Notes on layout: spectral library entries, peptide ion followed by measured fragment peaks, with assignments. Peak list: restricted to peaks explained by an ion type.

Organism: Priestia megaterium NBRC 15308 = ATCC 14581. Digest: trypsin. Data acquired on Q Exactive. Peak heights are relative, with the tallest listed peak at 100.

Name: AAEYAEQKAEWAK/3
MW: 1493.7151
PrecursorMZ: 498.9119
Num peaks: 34
115.087 100 a2
129.102 66 y1-H2O
130.086 35 y1-NH3
136.076 54 imm. Y
143.081 56 b2
147.113 49 y1
159.092 18 imm. W
173.092 18 int(AE-CO)
200.140 6 y2-H2O
201.087 28 int(AE)
207.113 18 int(YA-CO)
218.150 20 y2
235.108 10 int(YA)
265.118 26 int(EY-CO)
275.102 7 int(EY-H2O)
293.113 7 int(EY)
329.146 4 int(AEQ)
346.139 8 int(AEY-H2O)
364.150 7 int(AEY)
387.164 8 int(AEW)
404.229 22 y3
421.729 8 y7-H2O++
458.201 6 int(AEWA)
515.261 11 y4-H2O
533.272 10 y4
586.297 8 y5-H2O
604.310 28 y5
712.350 22 y12++
732.403 14 y6
843.432 11 y7-NH3
971.496 16 y8-H2O
989.501 7 y8
1060.540 20 y9
1223.606 10 y10
Probability: 0.99

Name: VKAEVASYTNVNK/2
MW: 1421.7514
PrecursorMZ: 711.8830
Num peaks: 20
129.102 100 y1-H2O
130.086 4 y1-NH3
136.075 7 imm. Y
147.112 4 y1
228.170 9 b2
244.129 4 y2-NH3
261.155 11 y2
281.198 2 b3-H2O
299.207 5 b3
300.154 5 int(AEV)
400.252 2 a4
428.252 2 b4
474.265 5 y4
575.310 4 y5
738.379 2 y6
825.403 5 y7
896.446 8 y8
995.507 5 y9
1124.546 2 y10
1195.578 9 y11
Probability: 0.99